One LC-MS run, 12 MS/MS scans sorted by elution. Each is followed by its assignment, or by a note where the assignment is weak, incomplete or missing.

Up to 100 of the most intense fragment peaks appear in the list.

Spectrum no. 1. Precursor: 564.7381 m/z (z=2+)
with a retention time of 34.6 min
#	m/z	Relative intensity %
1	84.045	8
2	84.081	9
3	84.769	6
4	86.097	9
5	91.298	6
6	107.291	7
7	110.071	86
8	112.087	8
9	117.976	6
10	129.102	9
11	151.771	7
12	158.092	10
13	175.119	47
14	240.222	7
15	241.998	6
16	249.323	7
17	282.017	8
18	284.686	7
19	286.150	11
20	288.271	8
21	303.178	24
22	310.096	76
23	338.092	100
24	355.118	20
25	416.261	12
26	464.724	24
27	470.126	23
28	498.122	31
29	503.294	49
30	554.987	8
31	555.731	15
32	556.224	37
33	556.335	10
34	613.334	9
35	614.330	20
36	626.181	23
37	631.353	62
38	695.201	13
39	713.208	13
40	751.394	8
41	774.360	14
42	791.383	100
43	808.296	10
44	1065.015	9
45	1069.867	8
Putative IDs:
- C[Pyro-carbamidomethyl]GHC[Carbamidomethyl]QSIQR - likely
What each peak is: y1 at 175.119, y2 at 303.178, y3 at 416.261, y4 at 503.294, y5 at 631.353, y6 at 791.383, y7(2+) at 464.724, b3 at 338.092, b4 at 498.122, b5 at 626.181, b6 at 713.208, y1-NH3 at 158.092, y2-NH3 at 286.150, y5-NH3 at 614.330, y6-NH3 at 774.360, b6-H2O at 695.201, a3 at 310.096, a4 at 470.126, precursor-H2O(2+) at 555.731, precursor-NH3(2+) at 556.224, internal GHC[Carbamidomethyl] at 355.118, immonium Q-NH3 at 84.045, immonium L/I at 86.097, immonium H at 110.071, immonium R-NH3 at 112.087

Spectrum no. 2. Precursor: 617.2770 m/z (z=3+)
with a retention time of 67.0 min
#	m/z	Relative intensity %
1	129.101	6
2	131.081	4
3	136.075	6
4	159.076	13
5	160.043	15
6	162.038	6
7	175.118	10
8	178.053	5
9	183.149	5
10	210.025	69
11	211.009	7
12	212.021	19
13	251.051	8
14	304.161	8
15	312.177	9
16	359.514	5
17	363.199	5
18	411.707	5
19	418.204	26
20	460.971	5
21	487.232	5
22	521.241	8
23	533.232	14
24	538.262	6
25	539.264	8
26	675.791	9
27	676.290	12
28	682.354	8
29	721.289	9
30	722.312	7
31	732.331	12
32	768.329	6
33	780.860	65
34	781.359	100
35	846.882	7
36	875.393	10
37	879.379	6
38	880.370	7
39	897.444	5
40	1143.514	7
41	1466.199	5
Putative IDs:
- TGMPLAREDASGMN[Deamidated]NER - very likely
Modified residues: deamidation on N14 | Theoretical neutral mass: 1848.8094 Da | Precursor mass error: -0.1 ppm
What each peak is: y1 at 175.118, y2 at 304.161, y3 at 418.204, y4 at 533.232, y6 at 721.289, y12(2+) at 675.791, y13(2+) at 732.331, y14(2+) at 780.860, b2 at 159.076, a2 at 131.081, internal PLARED at 682.354, y12(2+) iso1 at 676.290, y14(2+) iso1 at 781.359

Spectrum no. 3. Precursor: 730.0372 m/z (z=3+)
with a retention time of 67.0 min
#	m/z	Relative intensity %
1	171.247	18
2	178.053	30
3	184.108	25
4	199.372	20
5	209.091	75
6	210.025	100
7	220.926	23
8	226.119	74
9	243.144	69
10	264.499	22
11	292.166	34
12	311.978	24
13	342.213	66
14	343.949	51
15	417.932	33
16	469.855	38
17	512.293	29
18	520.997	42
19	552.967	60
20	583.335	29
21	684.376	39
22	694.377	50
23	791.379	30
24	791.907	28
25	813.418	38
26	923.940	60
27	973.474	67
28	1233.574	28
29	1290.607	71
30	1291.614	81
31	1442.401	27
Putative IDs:
- NKVTYYKGEGSFETAHSIR picked at isotope +1 - near certain
Modified residues: none | Theoretical neutral mass: 2186.0756 Da
What each peak is: y4 at 512.293, y5 at 583.335, y5(2+) at 292.166, y6 at 684.376, y7 at 813.418, y11 at 1233.574, y12 at 1290.607, y14(2+) at 791.379, b2 at 243.144, b3 at 342.213, b2-NH3 at 226.119, y12 iso1 at 1291.614

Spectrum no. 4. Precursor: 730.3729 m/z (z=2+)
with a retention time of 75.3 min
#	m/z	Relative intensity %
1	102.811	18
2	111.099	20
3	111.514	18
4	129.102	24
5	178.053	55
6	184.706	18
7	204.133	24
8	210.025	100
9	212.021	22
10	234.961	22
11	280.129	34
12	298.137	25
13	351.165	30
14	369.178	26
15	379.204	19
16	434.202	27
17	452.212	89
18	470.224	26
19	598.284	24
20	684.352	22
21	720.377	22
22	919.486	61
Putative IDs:
- VN[Ammonia-loss]TATAGAASSGSVVGK - toss-up
What each peak is: y2 at 204.133, y8 at 720.377, y11 at 919.486, b3 at 298.137, b4 at 369.178, b5 at 470.224, b7 at 598.284, y1-H2O at 129.102, b3-H2O at 280.129, b4-H2O at 351.165, b5-H2O at 452.212

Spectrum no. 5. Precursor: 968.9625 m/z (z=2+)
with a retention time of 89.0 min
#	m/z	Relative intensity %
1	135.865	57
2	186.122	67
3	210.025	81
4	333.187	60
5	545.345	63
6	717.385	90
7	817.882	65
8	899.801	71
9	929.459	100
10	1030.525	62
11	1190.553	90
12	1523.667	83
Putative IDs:
- GKVQADFC[Carbamidomethyl]TPDGDLVTGR picked at isotope +1 - very likely
- GKVQ[Deamidated]ADFC[Carbamidomethyl]TPDGDLVTGR - long shot
The extra dalton could be deamidation or an isotope peak.
Modified residues: carbamidomethylation on C8 | Theoretical neutral mass: 1934.9156 Da
What each peak is (first sequence): y3 at 333.187, y5 at 545.345, y7 at 717.385, y9 at 929.459, y10 at 1030.525, y11 at 1190.553, y14 at 1523.667, b2 at 186.122

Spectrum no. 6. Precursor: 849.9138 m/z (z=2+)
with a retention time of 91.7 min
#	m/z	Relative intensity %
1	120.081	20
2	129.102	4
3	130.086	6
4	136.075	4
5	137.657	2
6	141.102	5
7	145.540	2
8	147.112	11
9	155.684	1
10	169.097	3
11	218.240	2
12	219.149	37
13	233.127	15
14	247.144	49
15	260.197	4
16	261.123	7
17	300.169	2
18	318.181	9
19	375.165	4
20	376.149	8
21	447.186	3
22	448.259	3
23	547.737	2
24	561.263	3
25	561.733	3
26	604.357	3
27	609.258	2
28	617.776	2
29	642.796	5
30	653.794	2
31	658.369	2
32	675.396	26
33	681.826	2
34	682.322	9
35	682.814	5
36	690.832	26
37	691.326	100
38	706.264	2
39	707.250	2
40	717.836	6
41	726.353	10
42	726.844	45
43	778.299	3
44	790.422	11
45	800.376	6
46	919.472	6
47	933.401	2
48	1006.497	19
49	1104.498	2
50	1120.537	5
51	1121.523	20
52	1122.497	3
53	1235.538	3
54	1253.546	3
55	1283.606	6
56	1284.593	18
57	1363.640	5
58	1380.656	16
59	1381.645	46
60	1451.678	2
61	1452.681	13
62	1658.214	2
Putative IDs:
- VFAPYN[Deamidated]SEDARGMIK - near certain
Modified residues: deamidation on N6 | Theoretical neutral mass: 1697.8083 Da | Precursor mass error: +2.8 ppm
What each peak is: y1 at 147.112, y2 at 260.197, y4 at 448.259, y5 at 604.357, y6 at 675.396, y7 at 790.422, y8 at 919.472, y9 at 1006.497, y10 at 1121.523, y10(2+) at 561.263, y11 at 1284.593, y11(2+) at 642.796, y12 at 1381.645, y12(2+) at 691.326, y13 at 1452.681, y13(2+) at 726.844, y14(2+) at 800.376, b2 at 247.144, b3 at 318.181, y1-H2O at 129.102, y1-NH3 at 130.086, y6-NH3 at 658.369, y10-NH3 at 1104.498, y12-H2O at 1363.640, y12-H2O(2+) at 682.322, y12-NH3(2+) at 682.814, y13-H2O(2+) at 717.836, b3-H2O at 300.169, b11-NH3(2+) at 617.776, a2 at 219.149, internal AP-CO at 141.102, internal AP at 169.097, internal PY-CO at 233.127, internal PY at 261.123, internal PYN[Deamidated] at 376.149, internal APYN[Deamidated] at 447.186, internal PYN[Deamidated]SED at 707.250, immonium F at 120.081, immonium Y at 136.075

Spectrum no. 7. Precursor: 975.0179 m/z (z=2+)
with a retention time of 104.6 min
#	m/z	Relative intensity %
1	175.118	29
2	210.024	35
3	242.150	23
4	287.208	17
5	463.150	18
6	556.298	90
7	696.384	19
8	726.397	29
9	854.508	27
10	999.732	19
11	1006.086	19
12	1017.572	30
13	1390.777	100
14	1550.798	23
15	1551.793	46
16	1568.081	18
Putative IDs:
- GVIQC[Carbamidomethyl]PLYYKGIPFHR picked at isotope +1 - very likely
Modified residues: carbamidomethylation on C5 | Theoretical neutral mass: 1947.0189 Da
What each peak is: y1 at 175.118, y4 at 556.298, y6 at 726.397, y7 at 854.508, y8 at 1017.572, y11 at 1390.777, y12 at 1550.798, internal IQ at 242.150, y12 iso1 at 1551.793

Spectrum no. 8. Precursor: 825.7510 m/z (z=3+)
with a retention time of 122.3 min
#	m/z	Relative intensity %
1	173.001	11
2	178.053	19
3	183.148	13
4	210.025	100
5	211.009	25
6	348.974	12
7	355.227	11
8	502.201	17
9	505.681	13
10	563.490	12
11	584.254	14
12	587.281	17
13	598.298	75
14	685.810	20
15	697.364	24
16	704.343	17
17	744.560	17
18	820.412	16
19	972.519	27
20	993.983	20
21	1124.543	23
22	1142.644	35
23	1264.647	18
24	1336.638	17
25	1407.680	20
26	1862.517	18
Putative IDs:
- KVTC[Carbamidomethyl]FQYNQYGLFKVPYYR picked at isotope +1 - toss-up
What each peak is: y4 at 598.298, y5 at 697.364, y7 at 972.519, y9 at 1142.644

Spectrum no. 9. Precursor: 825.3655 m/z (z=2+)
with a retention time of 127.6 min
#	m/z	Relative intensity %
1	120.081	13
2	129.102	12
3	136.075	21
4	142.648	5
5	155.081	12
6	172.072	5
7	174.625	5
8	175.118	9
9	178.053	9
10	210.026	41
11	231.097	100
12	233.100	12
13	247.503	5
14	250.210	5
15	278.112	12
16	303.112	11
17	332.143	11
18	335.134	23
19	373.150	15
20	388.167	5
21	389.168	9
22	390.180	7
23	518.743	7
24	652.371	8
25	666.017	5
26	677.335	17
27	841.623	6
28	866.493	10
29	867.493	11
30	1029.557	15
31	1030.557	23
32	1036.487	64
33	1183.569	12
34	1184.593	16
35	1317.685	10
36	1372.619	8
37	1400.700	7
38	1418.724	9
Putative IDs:
- YNGMFPFDYNGPAR picked at isotope +1 - very likely
Modified residues: none | Theoretical neutral mass: 1647.7140 Da
What each peak is: y1 at 175.118, y6 at 677.335, y9 at 1036.487, y9(2+) at 518.743, b2 at 278.112, b3 at 335.134, y7-NH3(2+) at 388.167, internal NGM at 303.112, immonium F at 120.081, immonium Y at 136.075

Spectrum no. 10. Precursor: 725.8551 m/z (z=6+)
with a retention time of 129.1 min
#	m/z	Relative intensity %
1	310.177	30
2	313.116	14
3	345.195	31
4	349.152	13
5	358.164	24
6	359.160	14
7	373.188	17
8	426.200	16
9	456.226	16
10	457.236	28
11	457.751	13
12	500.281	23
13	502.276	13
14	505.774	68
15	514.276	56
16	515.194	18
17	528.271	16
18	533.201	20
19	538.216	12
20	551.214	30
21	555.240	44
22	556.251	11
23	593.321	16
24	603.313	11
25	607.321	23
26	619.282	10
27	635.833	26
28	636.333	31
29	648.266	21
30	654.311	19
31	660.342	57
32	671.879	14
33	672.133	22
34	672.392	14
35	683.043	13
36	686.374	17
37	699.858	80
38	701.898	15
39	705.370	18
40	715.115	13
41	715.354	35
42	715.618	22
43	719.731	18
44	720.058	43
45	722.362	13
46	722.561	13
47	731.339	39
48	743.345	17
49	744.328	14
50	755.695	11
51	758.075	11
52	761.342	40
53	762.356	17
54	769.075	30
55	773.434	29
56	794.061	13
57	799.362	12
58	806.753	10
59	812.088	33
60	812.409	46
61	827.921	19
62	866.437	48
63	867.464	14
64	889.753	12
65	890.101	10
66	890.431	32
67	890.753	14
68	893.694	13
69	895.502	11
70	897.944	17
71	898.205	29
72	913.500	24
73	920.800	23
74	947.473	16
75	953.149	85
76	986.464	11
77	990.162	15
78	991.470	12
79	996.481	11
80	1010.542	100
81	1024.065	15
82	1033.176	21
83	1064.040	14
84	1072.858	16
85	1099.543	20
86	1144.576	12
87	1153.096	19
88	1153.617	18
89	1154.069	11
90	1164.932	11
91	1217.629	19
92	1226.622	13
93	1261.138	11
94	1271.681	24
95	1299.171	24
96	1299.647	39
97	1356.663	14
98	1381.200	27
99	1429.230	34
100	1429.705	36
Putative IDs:
- SNFSDPLPAGFTQEPYYEEEIEAHRLHHRPDVYIYK picked at isotope +2 - very likely
Modified residues: none | Theoretical neutral mass: 4347.0661 Da
What each peak is: y2 at 310.177, y13(2+) at 867.464, y16(2+) at 1024.065, y16(3+) at 683.043, y18(2+) at 1153.096, y18(3+) at 769.075, y19(2+) at 1217.629, y19(3+) at 812.088, y20(2+) at 1299.171, y20(3+) at 866.437, y21(3+) at 920.800, y22(2+) at 1429.230, y22(3+) at 953.149, b3 at 349.152, b5 at 551.214, b6 at 648.266, b7 at 761.342, b10 at 986.464, y18-NH3(2+) at 1144.576, b5-H2O at 533.201, b7-H2O at 743.345, b7-NH3 at 744.328, internal TQE at 359.160, internal PAGF at 373.188

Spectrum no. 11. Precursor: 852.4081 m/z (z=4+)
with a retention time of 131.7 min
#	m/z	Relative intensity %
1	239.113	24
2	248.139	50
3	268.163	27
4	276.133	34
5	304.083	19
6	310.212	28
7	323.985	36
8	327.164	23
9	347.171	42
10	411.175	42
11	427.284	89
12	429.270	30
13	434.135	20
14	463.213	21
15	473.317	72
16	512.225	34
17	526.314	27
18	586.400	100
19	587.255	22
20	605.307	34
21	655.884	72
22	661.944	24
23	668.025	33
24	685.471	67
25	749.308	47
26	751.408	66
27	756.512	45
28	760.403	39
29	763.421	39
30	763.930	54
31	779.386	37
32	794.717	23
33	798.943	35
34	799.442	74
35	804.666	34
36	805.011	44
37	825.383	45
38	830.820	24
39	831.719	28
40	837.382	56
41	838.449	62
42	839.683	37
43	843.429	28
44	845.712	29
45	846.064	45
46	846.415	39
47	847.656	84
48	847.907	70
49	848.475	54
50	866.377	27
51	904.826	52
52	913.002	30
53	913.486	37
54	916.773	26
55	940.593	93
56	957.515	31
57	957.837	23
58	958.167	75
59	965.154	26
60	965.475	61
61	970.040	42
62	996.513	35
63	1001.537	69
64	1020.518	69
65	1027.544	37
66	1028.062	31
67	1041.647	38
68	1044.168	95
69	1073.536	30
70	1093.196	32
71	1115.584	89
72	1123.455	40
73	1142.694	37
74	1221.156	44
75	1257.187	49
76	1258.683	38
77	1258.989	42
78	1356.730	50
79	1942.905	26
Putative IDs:
- QFAQEAMYMERYAEHDFDTTSPAVLAVKR picked at isotope +2 - very likely
Modified residues: none | Theoretical neutral mass: 3403.5965 Da
What each peak is: y4 at 473.317, y5 at 586.400, y6 at 685.471, y7 at 756.512, y8(2+) at 427.284, y9 at 940.593, y10 at 1041.647, y11 at 1142.694, y14(2+) at 760.403, b2 at 276.133, b3 at 347.171, y14-H2O(2+) at 751.408, b5-NH3 at 587.255, b14-NH3(2+) at 866.377, b18-NH3(2+) at 1123.455, a2 at 248.139, precursor-NH3(4+) at 847.656, internal PAV at 268.163, precursor-NH3(4+) iso1 at 847.907

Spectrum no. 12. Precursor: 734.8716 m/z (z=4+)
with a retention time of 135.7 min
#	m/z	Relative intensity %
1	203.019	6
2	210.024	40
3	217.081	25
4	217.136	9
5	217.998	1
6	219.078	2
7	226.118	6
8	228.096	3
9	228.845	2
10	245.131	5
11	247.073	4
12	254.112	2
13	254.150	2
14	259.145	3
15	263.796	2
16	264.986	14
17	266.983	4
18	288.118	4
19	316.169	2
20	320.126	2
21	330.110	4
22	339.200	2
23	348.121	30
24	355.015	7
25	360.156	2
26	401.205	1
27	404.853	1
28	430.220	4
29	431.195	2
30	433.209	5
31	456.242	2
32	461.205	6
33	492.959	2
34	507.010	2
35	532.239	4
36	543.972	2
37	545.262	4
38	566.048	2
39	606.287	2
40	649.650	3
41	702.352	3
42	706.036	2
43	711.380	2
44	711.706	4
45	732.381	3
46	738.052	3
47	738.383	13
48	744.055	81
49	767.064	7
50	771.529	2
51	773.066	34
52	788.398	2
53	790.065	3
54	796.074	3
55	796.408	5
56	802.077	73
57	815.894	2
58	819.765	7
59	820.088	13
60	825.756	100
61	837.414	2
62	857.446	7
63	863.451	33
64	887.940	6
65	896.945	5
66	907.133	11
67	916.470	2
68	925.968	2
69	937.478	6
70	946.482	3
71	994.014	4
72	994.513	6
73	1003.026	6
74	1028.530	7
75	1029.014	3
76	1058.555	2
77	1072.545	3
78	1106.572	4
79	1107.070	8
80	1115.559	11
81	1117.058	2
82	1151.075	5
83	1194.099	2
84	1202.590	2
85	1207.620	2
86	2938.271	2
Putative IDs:
- TDMLASSPQLVTAVFRETEAAAERADR picked at isotope +1 - near certain
Modified residues: none | Theoretical neutral mass: 2934.4505 Da
What each peak is: y4(2+) at 259.145, y7 at 788.398, y8(2+) at 430.220, y10(2+) at 545.262, y16(2+) at 896.945, y17(2+) at 946.482, y18(2+) at 1003.026, y19(3+) at 711.706, y20(3+) at 744.055, y21(3+) at 773.066, y22(3+) at 802.077, y23(3+) at 825.756, y24(3+) at 863.451, y25(3+) at 907.133, b2 at 217.081, b3 at 348.121, b4 at 461.205, b5 at 532.239, y15-H2O(2+) at 837.414, y16-H2O(2+) at 887.940, y17-H2O(2+) at 937.478, y18-H2O(2+) at 994.014, y18-NH3(2+) at 994.513, y20-H2O(2+) at 1106.572, y20-NH3(2+) at 1107.070, y22-NH3(2+) at 1194.099, b3-H2O at 330.110, a3 at 320.126, a4 at 433.209, internal ML-CO at 217.136, internal DM-CO at 219.078, internal PQ at 226.118, internal ML at 245.131, internal DM at 247.073, internal MLA at 316.169, internal PQL at 339.200, internal DML at 360.156, internal DMLA at 431.195

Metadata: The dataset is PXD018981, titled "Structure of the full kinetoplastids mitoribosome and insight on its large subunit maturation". The study covers Leishmania tarentolae and Trypanosoma cruzi cruzi. Digested with trypsin. What were the spectra measured on? Q Exactive.